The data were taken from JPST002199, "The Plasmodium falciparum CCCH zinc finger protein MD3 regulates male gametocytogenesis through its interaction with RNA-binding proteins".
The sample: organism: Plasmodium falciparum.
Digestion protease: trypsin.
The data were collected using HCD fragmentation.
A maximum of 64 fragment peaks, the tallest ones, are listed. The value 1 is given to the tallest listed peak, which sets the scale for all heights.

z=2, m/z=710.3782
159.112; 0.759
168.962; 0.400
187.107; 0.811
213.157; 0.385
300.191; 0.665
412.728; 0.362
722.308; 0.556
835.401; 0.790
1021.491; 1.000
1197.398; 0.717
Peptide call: SVLVSVLSACGQEK (0.90)
Modifications: none; Elemental formula: C60H106N16O21S; Share of listed intensity explained: 77%; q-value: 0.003; Neutral mass: 1418.742 Da; Order not shown by the fragments: S1-V2, S5-V6, S8-K14
Annotated peaks: 722.308 (y7), 835.401 (y8), 1021.491 (y10), 187.107 (b2), 300.191 (b3), 159.112 (a2), 213.157 (int. VL)